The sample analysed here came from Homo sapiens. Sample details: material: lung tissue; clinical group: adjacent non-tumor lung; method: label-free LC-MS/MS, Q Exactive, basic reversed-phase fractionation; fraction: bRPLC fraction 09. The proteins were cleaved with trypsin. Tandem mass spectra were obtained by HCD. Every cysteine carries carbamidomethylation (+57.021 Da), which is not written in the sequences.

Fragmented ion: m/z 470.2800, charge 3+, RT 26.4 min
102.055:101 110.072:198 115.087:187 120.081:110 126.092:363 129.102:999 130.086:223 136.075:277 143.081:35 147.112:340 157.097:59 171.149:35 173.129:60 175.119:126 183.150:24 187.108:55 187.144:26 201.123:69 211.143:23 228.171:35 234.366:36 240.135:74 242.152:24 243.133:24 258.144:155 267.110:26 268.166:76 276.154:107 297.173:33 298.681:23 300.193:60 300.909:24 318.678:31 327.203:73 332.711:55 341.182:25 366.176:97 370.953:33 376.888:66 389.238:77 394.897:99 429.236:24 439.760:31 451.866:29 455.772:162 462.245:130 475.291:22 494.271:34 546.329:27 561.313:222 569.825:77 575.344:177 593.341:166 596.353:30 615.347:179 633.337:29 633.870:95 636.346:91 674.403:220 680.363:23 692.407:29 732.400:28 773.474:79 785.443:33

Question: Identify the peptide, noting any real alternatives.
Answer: [+43.0058]-VKVEHVVSVLEK
Certainty: good, 90%

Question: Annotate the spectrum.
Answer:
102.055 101 imm(E)
110.072 198 imm(H)
115.087 187 a1
120.081 110 ?
126.092 363 ?
129.102 999 y1-H2O
130.086 223 y1-NH3
136.075 277 ?
143.081 35 b1
147.112 340 y1
157.097 59 ?
171.149 35 ?
173.129 60 ?
175.119 126 ?
183.150 24 ?
187.108 55 ?
187.144 26 ?
201.123 69 ?
211.143 23 ?
228.171 35 ?
234.366 36 ?
240.135 74 ?
242.152 24 ?
243.133 24 ?
258.144 155 y2-H2O
267.110 26 ?
268.166 76 ?
276.154 107 y2
297.173 33 ?
298.681 23 ?
300.193 60 int SVL
300.909 24 ?
318.678 31 b5 2+
327.203 73 ?
332.711 55 ?
341.182 25 ?
366.176 97 int VEH
370.953 33 ?
376.888 66 ?
389.238 77 y3
394.897 99 ?
429.236 24 int SVLE
439.760 31 ?
451.866 29 ?
455.772 162 y8 2+
462.245 130 ?
475.291 22 ?
494.271 34 int KVEH
546.329 27 ?
561.313 222 y10-NH3 2+
569.825 77 y10 2+
575.344 177 y5
593.341 166 ?
596.353 30 ?
615.347 179 ?
633.337 29 ?
633.870 95 y11 2+
636.346 91 b5
674.403 220 y6
680.363 23 ?
692.407 29 ?
732.400 28 ?
773.474 79 y7
785.443 33 ?

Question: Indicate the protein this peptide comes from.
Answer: UDP-glucose:glycoprotein glucosyltransferase 1 (UGGT1, Q9NYU2), residues 584 to 595.

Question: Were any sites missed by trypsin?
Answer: 1 (after K2).

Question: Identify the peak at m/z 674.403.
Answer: m/z: 674.403 | Ion: y6 | Description: the last 6 residues (VSVLEK), charge 1+